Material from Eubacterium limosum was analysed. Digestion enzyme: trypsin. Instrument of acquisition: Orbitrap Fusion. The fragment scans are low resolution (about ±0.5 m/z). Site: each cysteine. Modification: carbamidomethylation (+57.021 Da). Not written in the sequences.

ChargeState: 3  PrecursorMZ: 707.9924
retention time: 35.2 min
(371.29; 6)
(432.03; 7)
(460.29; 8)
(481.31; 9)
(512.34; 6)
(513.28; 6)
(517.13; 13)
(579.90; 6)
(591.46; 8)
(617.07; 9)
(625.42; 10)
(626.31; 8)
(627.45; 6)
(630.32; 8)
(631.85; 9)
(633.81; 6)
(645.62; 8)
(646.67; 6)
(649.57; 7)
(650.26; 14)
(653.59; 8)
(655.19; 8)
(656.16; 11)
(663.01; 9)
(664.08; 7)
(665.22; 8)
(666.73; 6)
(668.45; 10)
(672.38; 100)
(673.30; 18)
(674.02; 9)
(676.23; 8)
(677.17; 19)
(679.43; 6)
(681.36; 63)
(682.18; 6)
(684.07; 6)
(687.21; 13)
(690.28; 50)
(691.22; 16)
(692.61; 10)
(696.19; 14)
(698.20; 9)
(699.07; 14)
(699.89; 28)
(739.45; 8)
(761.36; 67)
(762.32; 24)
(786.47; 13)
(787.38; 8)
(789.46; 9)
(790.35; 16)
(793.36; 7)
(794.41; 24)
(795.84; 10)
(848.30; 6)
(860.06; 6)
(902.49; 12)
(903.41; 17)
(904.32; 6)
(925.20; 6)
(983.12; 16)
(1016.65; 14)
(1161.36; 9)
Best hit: SDAEDYIFGYTVAN[+0.9840]DITAR, probability 95%
Molecular formula: C93H136N22O35
Monoisotopic mass: 2120.9538 Da
Error: +0.7 ppm
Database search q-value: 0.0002
Measured neutral mass: 2120.955 Da
Residues whose order the peaks leave open: S1-A3, E4-I7, G9-Y10, N14-D15, I16-R19
Fragment assignments:
m/z 460.29: y4
m/z 481.31: y9++
m/z 591.46: y11++
m/z 631.85: b11++
m/z 665.22: y12++
m/z 672.38: b12-H2O++ or y6-H2O
m/z 681.36: b6 or b12++
m/z 690.28: y6
m/z 691.22: y6 13C
m/z 761.36: y7
m/z 762.32: y7 13C
m/z 794.41: b7
m/z 925.20: y16++
m/z 1161.36: b10